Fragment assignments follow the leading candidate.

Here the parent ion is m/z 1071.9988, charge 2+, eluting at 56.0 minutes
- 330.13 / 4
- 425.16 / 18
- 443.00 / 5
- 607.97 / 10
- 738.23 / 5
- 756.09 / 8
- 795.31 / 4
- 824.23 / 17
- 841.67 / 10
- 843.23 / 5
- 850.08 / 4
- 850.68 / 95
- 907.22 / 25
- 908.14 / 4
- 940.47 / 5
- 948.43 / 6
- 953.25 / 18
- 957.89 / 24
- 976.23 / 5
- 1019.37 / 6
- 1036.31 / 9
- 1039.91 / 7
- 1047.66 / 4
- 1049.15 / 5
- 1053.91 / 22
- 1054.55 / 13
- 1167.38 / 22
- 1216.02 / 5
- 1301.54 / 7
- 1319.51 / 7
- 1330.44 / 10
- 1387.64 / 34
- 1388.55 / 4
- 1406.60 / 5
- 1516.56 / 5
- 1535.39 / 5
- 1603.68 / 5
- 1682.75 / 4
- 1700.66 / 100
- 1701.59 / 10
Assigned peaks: 1700.66 -> y16, 850.68 -> y16++, 1387.64 -> y13, 907.22 -> y17++, 957.89 -> y18++, 1167.38 -> y11, 953.25 -> y9, 425.16 -> b4-H2O, 824.23 -> y8, 841.67 -> y16-H2O++, 607.97 -> y6, 1701.59 -> y16 iso1, 1330.44 -> y12, 1036.31 -> y10-H2O, 1319.51 -> b12, 1301.54 -> b12-H2O, 948.43 -> a9, 1406.60 -> b13, 1603.68 -> y15, 738.23 -> b7-H2O, 976.23 -> b9, 443.00 -> b4, 1516.56 -> y14, 1682.75 -> y16-H2O, 330.13 -> b3, 795.31 -> b8-H2O
Best candidate: VETLPSEGYLTESETTDGSK
Confidence in the match: very high
Monoisotopic mass: 2141.9852 Da
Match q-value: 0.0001
Neutral mass: 2141.983 Da

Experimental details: Cleaved with trypsin. The fragmentation method was CID, and the measurements were made on Orbitrap Fusion Lumos. The fragment scans are low resolution (about ±0.5 m/z).